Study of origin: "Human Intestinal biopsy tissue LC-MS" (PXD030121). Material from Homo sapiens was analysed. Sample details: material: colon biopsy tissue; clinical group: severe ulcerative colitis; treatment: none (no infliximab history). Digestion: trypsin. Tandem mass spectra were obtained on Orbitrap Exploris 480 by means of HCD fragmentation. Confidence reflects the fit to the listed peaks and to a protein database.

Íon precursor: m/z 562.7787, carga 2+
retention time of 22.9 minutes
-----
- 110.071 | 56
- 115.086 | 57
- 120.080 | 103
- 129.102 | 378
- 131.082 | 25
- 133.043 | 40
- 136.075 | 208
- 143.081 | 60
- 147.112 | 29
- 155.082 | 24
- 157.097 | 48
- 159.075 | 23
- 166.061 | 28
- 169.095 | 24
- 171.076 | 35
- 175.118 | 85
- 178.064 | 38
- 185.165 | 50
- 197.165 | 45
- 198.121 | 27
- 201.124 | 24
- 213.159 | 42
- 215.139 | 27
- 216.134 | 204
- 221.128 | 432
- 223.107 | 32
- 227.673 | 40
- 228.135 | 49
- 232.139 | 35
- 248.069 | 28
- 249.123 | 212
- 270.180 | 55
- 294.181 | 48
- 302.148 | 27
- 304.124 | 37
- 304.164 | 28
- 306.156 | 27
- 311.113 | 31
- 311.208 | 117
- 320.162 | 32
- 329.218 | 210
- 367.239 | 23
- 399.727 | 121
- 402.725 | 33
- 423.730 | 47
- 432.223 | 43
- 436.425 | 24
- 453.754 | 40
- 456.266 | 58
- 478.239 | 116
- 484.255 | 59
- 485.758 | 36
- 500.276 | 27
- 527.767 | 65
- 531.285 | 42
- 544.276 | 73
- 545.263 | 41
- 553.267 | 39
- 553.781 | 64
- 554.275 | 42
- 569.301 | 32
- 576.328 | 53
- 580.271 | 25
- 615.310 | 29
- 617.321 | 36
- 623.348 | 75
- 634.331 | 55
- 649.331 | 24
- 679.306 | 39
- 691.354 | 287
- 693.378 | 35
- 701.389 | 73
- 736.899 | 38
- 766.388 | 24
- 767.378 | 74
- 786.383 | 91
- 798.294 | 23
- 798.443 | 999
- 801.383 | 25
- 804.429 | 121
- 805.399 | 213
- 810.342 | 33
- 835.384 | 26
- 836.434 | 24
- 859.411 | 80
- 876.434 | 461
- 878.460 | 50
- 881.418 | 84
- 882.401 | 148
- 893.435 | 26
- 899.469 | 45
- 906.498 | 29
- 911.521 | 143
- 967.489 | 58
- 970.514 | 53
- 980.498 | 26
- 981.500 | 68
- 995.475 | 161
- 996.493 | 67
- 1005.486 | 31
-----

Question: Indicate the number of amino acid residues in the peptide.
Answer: Its length is 11 residues.

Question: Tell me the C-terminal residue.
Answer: Arginine [R].

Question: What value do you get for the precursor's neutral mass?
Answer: 1123.543 Da. Working: subtract the proton mass 1.00728 from the m/z, then multiply by 2.

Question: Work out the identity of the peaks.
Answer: 876.434 y9, 221.128 a2, 691.354 y7, 805.399 y8, 249.123 b2, 478.239 y4, 120.080 immonium F, 175.118 y1, 859.411 y9-NH3, 553.781 precursor-H2O++, 634.331 y6, 228.135 internal GVA, 554.275 precursor-NH3++, 320.162 b3, 1005.486 y10-H2O, 302.148 b3-H2O, 306.156 y2, 801.383 b9-H2O

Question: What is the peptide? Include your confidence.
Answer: TFANGGVATMR
Reliability: 99%
Other candidates: none in contention

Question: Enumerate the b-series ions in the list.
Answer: b2 and b3.

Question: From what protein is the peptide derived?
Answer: Phosphopentomutase (PGM2, Q96G03), residues 548 to 558.

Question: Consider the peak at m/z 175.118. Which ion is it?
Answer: The ion observed at m/z 175.118 is y1. It represents the last residue (R), charge 1+.

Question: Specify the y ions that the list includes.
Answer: y1, y2, y4, y6, y7, y8 and y9.